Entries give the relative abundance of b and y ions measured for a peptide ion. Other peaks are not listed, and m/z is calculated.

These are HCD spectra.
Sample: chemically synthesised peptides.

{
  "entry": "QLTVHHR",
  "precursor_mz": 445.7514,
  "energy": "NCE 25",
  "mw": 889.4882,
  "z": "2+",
  "mz": [175.119, 242.150, 274.656, 312.178, 325.180, 343.198, 381.722, 449.237, 548.305, 649.353, 716.384, 762.437],
  "intensity": [430, 230, 92, 384, 230, 31, 138, 492, 277, 999, 31, 92],
  "assignment": ["y1+", "b2+", "y4++", "y2+", "y5++", "b3+", "y6++", "y3+", "y4+", "y5+", "b6+", "y6+"]
}

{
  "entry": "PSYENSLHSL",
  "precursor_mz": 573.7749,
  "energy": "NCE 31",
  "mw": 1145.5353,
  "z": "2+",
  "mz": [110.071, 132.102, 185.092, 219.134, 348.155, 356.193, 464.712, 469.277, 477.198, 508.228, 670.352, 791.357, 799.394, 962.458, 1049.490],
  "intensity": [999, 330, 809, 260, 140, 869, 400, 150, 210, 270, 390, 190, 420, 689, 779],
  "assignment": ["H immonium", "y1+", "b2+", "y2+", "b3+", "y3+", "b8++", "y4+", "b4+", "b9++", "y6+", "b7+", "y7+", "y8+", "y9+"]
}

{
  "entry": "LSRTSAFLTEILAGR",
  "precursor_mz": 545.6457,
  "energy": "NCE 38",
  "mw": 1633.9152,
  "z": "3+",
  "mz": [175.119, 201.123, 208.634, 232.140, 303.178, 357.224, 382.208, 416.262, 458.272, 489.274, 529.346, 545.304, 616.341, 658.388, 759.436, 763.410, 872.520, 876.494, 977.541, 1106.584, 1219.668],
  "intensity": [260, 40, 20, 180, 569, 40, 40, 909, 20, 40, 839, 689, 420, 529, 619, 999, 70, 230, 60, 250, 20],
  "assignment": ["y1+", "b2+", "y4++", "y2+", "y3+", "b3+", "b7++", "y4+", "b4+", "b9++", "y5+", "b5+", "b6+", "y6+", "y7+", "b7+", "y8+", "b8+", "b9+", "b10+", "b11+"]
}

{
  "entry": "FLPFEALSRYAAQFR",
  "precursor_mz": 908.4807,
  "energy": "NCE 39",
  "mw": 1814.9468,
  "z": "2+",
  "mz": [175.119, 261.160, 322.187, 358.213, 450.246, 456.246, 521.283, 556.304, 591.823, 592.320, 656.344, 705.361, 729.878, 755.383, 778.404, 834.946, 1061.578, 1182.638, 1295.678, 1366.715, 1494.774, 1555.802],
  "intensity": [689, 220, 130, 80, 90, 70, 90, 30, 529, 450, 30, 40, 30, 380, 999, 120, 70, 30, 160, 30, 40, 70],
  "assignment": ["y1+", "b2+", "y2+", "b3+", "y3+", "y7++", "y4+", "y9++", "y10++", "y5+", "y11++", "b6+", "y12++", "y6+", "y13++", "y14++", "b9+", "y10+", "b11+", "b12+", "b13+", "y13+"]
}

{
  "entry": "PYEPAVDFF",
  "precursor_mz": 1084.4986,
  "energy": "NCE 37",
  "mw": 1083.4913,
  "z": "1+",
  "mz": [166.086, 261.123, 313.155, 390.166, 428.182, 487.219, 558.256, 657.324, 695.340],
  "intensity": [50, 999, 160, 859, 20, 130, 130, 20, 50],
  "assignment": ["y1+", "b2+", "y2+", "b3+", "y3+", "b4+", "b5+", "b6+", "y6+"]
}

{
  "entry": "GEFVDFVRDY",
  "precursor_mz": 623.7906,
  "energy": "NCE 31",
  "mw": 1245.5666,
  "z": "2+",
  "mz": [182.081, 187.071, 297.108, 334.140, 433.208, 453.209, 530.759, 548.235, 552.278, 695.304, 699.346, 814.373, 913.441, 950.473, 1060.510, 1065.500],
  "intensity": [70, 450, 50, 599, 40, 210, 10, 20, 190, 10, 360, 999, 380, 20, 170, 10],
  "assignment": ["y1+", "b2+", "y2+", "b3+", "b4+", "y3+", "y8++", "b5+", "y4+", "b6+", "y5+", "y6+", "y7+", "b8+", "y8+", "b9+"]
}

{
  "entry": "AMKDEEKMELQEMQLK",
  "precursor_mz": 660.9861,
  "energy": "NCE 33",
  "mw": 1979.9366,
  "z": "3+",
  "mz": [147.113, 203.085, 260.197, 331.180, 388.255, 388.702, 445.244, 446.207, 482.217, 519.296, 546.739, 575.249, 603.281, 648.339, 667.310, 703.855, 704.292, 731.831, 768.376, 776.397, 797.352, 825.889, 832.387, 861.381, 889.481, 889.937, 955.457, 963.427, 1018.524, 1092.470, 1149.564, 1205.554, 1277.659, 1333.613, 1406.702],
  "intensity": [728, 288, 525, 51, 237, 51, 17, 254, 186, 491, 169, 169, 119, 762, 51, 135, 254, 169, 169, 711, 102, 999, 169, 85, 694, 982, 68, 68, 474, 102, 356, 51, 68, 34, 34],
  "assignment": ["y1+", "b2+", "y2+", "b3+", "y3+", "y6++", "y7++", "b4+", "b8++", "y4+", "b9++", "b5+", "b10++", "y5+", "b11++", "y11++", "b6+", "b12++", "y12++", "y6+", "b13++", "y13++", "b7+", "b14++", "y7+", "y14++", "y15++", "b8+", "y8+", "b9+", "y9+", "b10+", "y10+", "b11+", "y11+"]
}

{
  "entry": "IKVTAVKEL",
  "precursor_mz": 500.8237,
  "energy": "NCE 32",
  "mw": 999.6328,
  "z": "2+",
  "mz": [132.102, 242.186, 261.145, 341.255, 389.239, 435.276, 442.302, 444.282, 488.308, 513.340, 559.345, 612.408, 660.393, 740.503, 759.461, 869.545, 887.556],
  "intensity": [290, 529, 100, 400, 739, 190, 50, 649, 220, 60, 170, 170, 699, 80, 999, 70, 170],
  "assignment": ["y1+", "b2+", "y2+", "b3+", "y3+", "b8++", "b4+", "y8++", "y4+", "b5+", "y5+", "b6+", "y6+", "b7+", "y7+", "b8+", "y8+"]
}

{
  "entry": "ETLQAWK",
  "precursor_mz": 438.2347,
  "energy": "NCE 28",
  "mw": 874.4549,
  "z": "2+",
  "mz": [147.113, 231.098, 266.648, 323.190, 333.192, 344.182, 373.713, 404.229, 532.288, 645.372, 746.420],
  "intensity": [390, 310, 30, 190, 470, 40, 60, 999, 609, 999, 370],
  "assignment": ["y1+", "b2+", "y4++", "y5++", "y2+", "b3+", "y6++", "y3+", "y4+", "y5+", "y6+"]
}

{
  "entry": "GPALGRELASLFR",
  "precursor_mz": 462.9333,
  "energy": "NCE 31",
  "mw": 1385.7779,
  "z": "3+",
  "mz": [155.081, 175.119, 226.119, 322.187, 435.271, 522.303, 524.799, 581.341, 593.341, 616.859, 665.385, 681.368, 706.425, 794.452, 835.467],
  "intensity": [190, 80, 110, 40, 20, 90, 350, 460, 80, 999, 20, 20, 10, 10, 20],
  "assignment": ["b2+", "y1+", "b3+", "y2+", "y3+", "y4+", "y9++", "y10++", "y5+", "y11++", "y12++", "b7+", "y6+", "b8+", "y7+"]
}

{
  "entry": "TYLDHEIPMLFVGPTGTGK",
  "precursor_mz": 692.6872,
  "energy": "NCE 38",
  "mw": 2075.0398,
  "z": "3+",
  "mz": [147.113, 204.134, 265.118, 280.656, 305.182, 362.203, 463.251, 485.237, 550.758, 560.304, 607.300, 617.325, 630.288, 716.394, 759.331, 863.462, 872.415, 969.468, 976.546, 1100.508, 1213.592, 1360.661],
  "intensity": [60, 90, 40, 90, 120, 230, 110, 110, 50, 360, 10, 999, 130, 350, 609, 180, 679, 50, 50, 280, 90, 10],
  "assignment": ["y1+", "y2+", "b2+", "y6++", "y3+", "y4+", "y5+", "b8++", "b9++", "y6+", "b10++", "y7+", "b5+", "y8+", "b6+", "y9+", "b7+", "b8+", "y10+", "b9+", "b10+", "b11+"]
}

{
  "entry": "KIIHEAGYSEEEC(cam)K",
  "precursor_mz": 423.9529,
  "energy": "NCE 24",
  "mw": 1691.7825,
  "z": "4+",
  "mz": [147.113, 283.118, 307.143, 311.190, 346.708, 355.270, 375.219, 436.186, 456.751, 492.329, 500.267, 564.788, 565.229, 621.372, 692.409, 694.271, 749.430, 781.303, 912.494, 999.526],
  "intensity": [220, 80, 539, 40, 50, 80, 440, 380, 699, 70, 519, 200, 999, 40, 70, 190, 240, 30, 120, 50],
  "assignment": ["y1+", "y4++", "y2+", "b5++", "b6++", "b3+", "b7++", "y3+", "b8++", "b4+", "b9++", "b10++", "y4+", "b5+", "b6+", "y5+", "b7+", "y6+", "b8+", "b9+"]
}

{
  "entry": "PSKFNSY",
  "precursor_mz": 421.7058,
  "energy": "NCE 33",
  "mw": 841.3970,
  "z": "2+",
  "mz": [182.081, 185.092, 230.631, 269.113, 287.653, 313.187, 331.169, 383.156, 460.255, 530.225, 574.298, 658.320, 661.330, 745.352],
  "intensity": [999, 150, 10, 500, 40, 190, 110, 80, 230, 90, 160, 240, 160, 929],
  "assignment": ["y1+", "b2+", "b4++", "y2+", "b5++", "b3+", "b6++", "y3+", "b4+", "y4+", "b5+", "y5+", "b6+", "y6+"]
}

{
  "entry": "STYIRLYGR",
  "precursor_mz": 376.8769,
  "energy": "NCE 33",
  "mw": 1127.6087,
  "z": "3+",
  "mz": [175.119, 189.087, 232.140, 332.698, 389.240, 395.204, 470.772, 508.288, 521.296],
  "intensity": [420, 90, 70, 80, 370, 110, 999, 230, 220],
  "assignment": ["y1+", "b2+", "y2+", "y5++", "y6++", "y3+", "y7++", "y4+", "y8++"]
}